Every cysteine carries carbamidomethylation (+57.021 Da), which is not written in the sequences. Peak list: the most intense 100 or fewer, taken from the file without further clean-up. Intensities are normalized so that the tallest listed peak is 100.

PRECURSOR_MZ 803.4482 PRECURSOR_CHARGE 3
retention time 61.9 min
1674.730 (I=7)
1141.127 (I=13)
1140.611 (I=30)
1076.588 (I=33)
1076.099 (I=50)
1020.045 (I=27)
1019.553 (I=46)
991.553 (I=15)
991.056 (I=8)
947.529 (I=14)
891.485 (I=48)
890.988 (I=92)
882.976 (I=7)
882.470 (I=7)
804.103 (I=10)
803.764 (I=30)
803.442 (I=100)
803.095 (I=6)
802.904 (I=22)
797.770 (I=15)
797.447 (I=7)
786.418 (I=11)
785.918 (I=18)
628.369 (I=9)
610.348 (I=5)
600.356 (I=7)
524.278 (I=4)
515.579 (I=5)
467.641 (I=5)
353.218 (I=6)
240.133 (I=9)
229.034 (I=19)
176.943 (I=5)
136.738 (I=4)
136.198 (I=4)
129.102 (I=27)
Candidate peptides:
1) KELGSLPLPLSTSEQRQQRLQ (prob. 90%)
Formula: C103H178N32O34
Calculated mass: 2407.3183 Da
Explained intensity: 68%
Backbone bonds with an ion: 7 of 20
Protein: Syntaxin-12 (STX12, Q86Y82)
Protein positions: 82-102
Order not shown by the fragments: P7-L8, P9-Q21
Marked peaks: 240.133 b2-H2O | 353.218 b3-H2O | 628.369 b6 | 785.918 y13++ | 786.418 y13++ isotope | 797.447 p-H2O+++ | 797.770 p-NH3+++ | 803.442 p+++ | 882.470 y15-NH3++ | 882.976 y15-NH3++ isotope | 890.988 y15++ | 891.485 y15++ isotope | 947.529 y16++ | 991.056 y17++ | 991.553 y17++ isotope | 1019.553 y18++ | 1076.099 y19++ | 1140.611 y20++

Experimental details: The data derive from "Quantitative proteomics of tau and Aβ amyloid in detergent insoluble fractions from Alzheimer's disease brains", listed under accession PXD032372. Organism: Homo sapiens. The sample: material: frontal cortex; clinical group: Alzheimer's disease. Proteolytic enzyme: Lys-N. Acquisition details: instrument Orbitrap Eclipse, fragmentation HCD.